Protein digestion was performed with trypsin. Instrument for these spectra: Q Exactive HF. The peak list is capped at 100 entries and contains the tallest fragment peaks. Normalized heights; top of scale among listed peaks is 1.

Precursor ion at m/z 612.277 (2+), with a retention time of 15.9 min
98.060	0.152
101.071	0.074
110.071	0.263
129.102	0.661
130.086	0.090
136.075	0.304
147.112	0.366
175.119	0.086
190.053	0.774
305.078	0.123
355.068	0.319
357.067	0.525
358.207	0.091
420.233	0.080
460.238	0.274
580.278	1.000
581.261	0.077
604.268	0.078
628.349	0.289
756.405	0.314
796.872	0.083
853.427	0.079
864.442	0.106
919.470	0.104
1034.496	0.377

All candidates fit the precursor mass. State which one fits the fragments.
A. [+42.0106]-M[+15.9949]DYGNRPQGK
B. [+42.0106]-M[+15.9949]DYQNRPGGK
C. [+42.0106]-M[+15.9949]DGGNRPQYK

Answer: B ([+42.0106]-M[+15.9949]DYQNRPGGK). b and y ions that find a matching peak: 7 for A, 9 for B and 6 for C.

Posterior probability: 0.99
Ions assigned:
147.112 → y1+
358.207 → y4+
628.349 → y6+
756.405 → y7+
919.470 → y8+
460.238 → y8++
1034.496 → y9+
190.053 → b1+
305.078 → b2+
129.102 → y1-H2O+
130.086 → y1-NH3+
580.278 → precursor-CH4SO++
101.071 → immonium Q
136.075 → immonium Y